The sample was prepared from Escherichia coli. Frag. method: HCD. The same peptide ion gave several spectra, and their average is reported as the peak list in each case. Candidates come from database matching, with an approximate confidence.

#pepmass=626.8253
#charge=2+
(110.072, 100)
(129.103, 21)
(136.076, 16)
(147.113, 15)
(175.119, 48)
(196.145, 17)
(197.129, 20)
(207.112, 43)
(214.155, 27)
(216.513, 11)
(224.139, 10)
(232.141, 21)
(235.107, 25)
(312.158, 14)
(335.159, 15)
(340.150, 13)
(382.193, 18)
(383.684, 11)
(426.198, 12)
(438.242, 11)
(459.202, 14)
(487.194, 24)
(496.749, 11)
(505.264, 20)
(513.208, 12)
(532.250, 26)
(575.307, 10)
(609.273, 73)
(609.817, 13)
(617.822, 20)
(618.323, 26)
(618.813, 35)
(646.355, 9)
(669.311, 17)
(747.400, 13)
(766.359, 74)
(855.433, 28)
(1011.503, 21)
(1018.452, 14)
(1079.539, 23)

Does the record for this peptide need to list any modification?
No, nothing to report.

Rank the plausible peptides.
  QLTYTAHGPHK (99%)

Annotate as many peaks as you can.
110.072  immonium H
129.103  y1-H2O
136.076  immonium Y
147.113  y1
214.155  a2
224.139  b2-H2O
438.242  y4
575.307  y5
617.822  precursor-H2O++
618.323  precursor-NH3++
646.355  y6
747.400  y7
1011.503  y9

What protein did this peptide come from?
DNA replication and repair protein RecF (recF, P0A7H0), residues 243 to 253.

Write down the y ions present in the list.
y1, y4, y5, y6, y7 and y9.

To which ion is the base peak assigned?
That peak, m/z 110.072, is immonium H: the immonium ion of histidine.